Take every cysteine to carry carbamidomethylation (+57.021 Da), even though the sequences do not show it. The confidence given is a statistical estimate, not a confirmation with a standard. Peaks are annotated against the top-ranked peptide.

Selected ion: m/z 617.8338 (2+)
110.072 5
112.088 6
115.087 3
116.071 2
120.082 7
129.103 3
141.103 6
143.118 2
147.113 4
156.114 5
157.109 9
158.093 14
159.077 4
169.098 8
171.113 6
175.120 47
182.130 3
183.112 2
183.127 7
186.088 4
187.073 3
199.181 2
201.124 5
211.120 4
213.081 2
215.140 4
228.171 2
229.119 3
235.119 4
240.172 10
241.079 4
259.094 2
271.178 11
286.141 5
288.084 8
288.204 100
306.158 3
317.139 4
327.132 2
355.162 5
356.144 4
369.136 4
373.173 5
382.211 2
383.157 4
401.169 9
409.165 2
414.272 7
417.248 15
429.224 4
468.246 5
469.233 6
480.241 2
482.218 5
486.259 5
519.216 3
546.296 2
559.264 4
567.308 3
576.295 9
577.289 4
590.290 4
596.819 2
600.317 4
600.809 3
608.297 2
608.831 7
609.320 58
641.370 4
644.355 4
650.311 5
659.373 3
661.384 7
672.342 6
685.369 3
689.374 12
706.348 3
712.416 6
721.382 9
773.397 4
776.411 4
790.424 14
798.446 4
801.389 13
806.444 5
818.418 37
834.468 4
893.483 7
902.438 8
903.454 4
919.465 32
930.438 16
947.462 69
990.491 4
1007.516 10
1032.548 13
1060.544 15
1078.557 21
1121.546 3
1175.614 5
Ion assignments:
* 288.20 = y2
* 947.46 = b8
* 609.32 = precursor-NH3 2+
* 175.12 = y1
* 818.42 = b7
* 919.47 = a8
* 1078.56 = y9
* 930.44 = b8-NH3
* 1060.54 = b9
* 417.25 = y3
* 158.09 = y1-NH3
* 790.42 = a7
* 801.39 = b7-NH3
* 1032.55 = a9
* 689.37 = b6
* 271.18 = y2-NH3
* 1007.52 = y8
* 576.30 = b5
* 157.11 = y1-H2O
* 120.08 = Imm-F
* 661.38 = a6
* 893.48 = y7
* 608.83 = precursor-H2O 2+
* 112.09 = Imm-R-NH3
* 672.34 = b6-NH3
* 806.44 = y6
* 429.22 = b4
* 559.26 = b5-NH3
* 990.49 = y8-NH3
* 186.09 = int. AN
* 641.37 = y5-H2O
* 211.12 = b2-NH3
* 659.37 = y5
* 546.30 = y4
* 259.09 = int. EE
Peptide: RANSFLEELR, 0.99
Mods: none | Chemical formula: C53H87N17O17 | Mass error: +5.2 ppm | Backbone bonds with an ion: 9 of 9 | Species: Homo sapiens | Neutral mass: 1233.653 Da | Residues the ladder does not order: none

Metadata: This one is from Homo sapiens. Digestion of the proteins employed trypsin. The fragmentation method was HCD.